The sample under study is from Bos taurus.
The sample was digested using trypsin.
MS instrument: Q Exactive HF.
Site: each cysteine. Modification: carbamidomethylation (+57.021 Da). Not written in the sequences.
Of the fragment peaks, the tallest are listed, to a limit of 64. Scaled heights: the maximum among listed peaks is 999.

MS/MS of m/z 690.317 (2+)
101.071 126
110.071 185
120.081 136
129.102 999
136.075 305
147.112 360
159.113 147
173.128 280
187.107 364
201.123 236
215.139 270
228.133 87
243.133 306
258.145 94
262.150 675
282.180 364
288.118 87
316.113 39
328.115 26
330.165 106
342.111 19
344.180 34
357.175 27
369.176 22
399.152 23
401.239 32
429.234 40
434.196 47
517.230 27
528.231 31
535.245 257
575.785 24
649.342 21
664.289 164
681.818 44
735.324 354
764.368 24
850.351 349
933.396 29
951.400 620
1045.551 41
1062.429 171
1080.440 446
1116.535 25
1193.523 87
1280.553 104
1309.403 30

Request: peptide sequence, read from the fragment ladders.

Precursor m/z 690.317 at 2+ works out to 1378.619 Da neutral mass.

y ions, from the C-terminus, starting at water plus a proton (19.018):
y2 262.150: +243.132 = possibly D + K, or R + S (order not shown)
y4 434.196: +172.046 = possibly D + G (order not shown)
y5 535.245: +101.049 = T
y6 664.289: +129.044 = E
y7 735.324: +71.035 = A
y8 850.351: +115.027 = D
y9 951.400: +101.049 = T
y10 1080.440: +129.040 = E
y11 1193.523: +113.083 = L/I
y12 1280.553: +87.030 = S
From the last y ion up to MH+: 99.07 = V

Start at 1.007 (a proton) and follow the b series from the N-terminus:
b2 187.107: +186.100 = possibly S + V (order not shown)
b4 429.234: +242.127 = possibly E + L/I, or K + N (order not shown)

These singly charged ions give only part of the sequence: VSLETDAET(172.046 Da)(243.132 Da). Mass does not tell L from I, so L stands for either.

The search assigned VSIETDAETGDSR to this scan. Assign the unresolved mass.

The gap of 172.046 is GD, calculated 172.048.
The gap of 243.132 is SR, calculated 243.133.
The whole peptide comes to 1378.621 Da, against 1378.619 measured.

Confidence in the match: 99%
Fragment assignments: a(2) (159.113), SI-28 internal (173.128), b(2) (187.107), SI internal (201.123), IE-28 internal (215.139), IE internal (243.133), y(2) (262.150), b(3)-18 (282.180), TDA internal (288.118), DAE internal (316.113), SIE internal (330.165), IET internal (344.180), a(4) (401.239), b(4) (429.234), y(4) (434.196), y(5)-18 (517.230), y(5) (535.245), y(6) (664.289), y(7) (735.324), y(8) (850.351), y(9)-18 (933.396), y(9) (951.400), y(10)-18 (1062.429), y(10) (1080.440), y(11) (1193.523), y(12) (1280.553)